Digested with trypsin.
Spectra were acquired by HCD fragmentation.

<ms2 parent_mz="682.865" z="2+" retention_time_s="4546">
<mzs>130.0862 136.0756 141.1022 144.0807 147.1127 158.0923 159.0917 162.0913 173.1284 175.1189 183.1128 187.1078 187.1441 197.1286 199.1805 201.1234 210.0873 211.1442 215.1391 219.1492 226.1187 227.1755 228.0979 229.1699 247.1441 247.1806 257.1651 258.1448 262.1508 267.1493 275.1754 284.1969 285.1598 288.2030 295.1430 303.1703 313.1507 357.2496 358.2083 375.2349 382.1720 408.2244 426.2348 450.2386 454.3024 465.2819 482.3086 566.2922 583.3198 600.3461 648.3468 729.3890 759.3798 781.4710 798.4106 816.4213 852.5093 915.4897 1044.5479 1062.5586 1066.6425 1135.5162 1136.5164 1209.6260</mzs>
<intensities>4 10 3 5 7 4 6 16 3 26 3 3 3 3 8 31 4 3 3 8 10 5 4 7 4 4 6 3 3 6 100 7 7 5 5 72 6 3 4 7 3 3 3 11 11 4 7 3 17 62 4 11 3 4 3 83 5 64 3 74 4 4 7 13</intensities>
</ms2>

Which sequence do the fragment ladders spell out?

The neutral mass is 1363.715 Da for the 2+ precursor at m/z 682.865.

y-ion series, C-terminus onward, starting at 19.018 (water plus a proton):
y1 175.1189: +156.1011 = R
y2 288.2030: +113.0841 = L/I
y3 375.2349: +87.0319 = S
y5 600.3461: +225.1112 = possibly P + Q
y6 729.3890: +129.0429 = E
y7 816.4213: +87.0323 = S
y8 915.4897: +99.0684 = V
y9 1062.5586: +147.0689 = F
y10 1209.6260: +147.0674 = F
Last y ion to whole peptide (MH+): 155.10 = L/I with the terminal +42.01

b ladder, starting at 1.007 for a proton, read from the N-terminus:
b(n) 303.1703: +302.1630 = residues not identified by this step
b(n) 450.2386: +147.0683 = F

The steps fix (+42.01)-LFFVSE[225.1112]SLR, where a mass stands for residues that they leave open. Read L as L or I.

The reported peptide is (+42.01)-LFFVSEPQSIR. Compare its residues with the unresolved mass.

225.1112 = PQ (calculated 225.111)
Calculated mass 1363.714 Da; observed 1363.715 Da.

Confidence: 99%
Interpreted peaks: 158.0923 is y1-NH3, 173.1284 is internal SI-CO, 175.1189 is y1, 183.1128 is internal SI-H2O, 187.1078 is internal VS, 201.1234 is internal SI, 219.1492 is internal FV-CO, 226.1187 is internal PQ, 247.1441 is internal FV, 267.1493 is internal FF-CO, 275.1754 is a2, 285.1598 is b2-H2O, 288.2030 is y2, 295.1430 is internal FF, 303.1703 is b2, 313.1507 is internal PQS, 358.2083 is y3-NH3, 375.2349 is y3, 426.2348 is internal PQSI, 450.2386 is b3, 583.3198 is y5-NH3, 600.3461 is y5, 729.3890 is y6, 798.4106 is y7-H2O, 816.4213 is y7, 915.4897 is y8, 1044.5479 is y9-H2O, 1062.5586 is y9, 1209.6260 is y10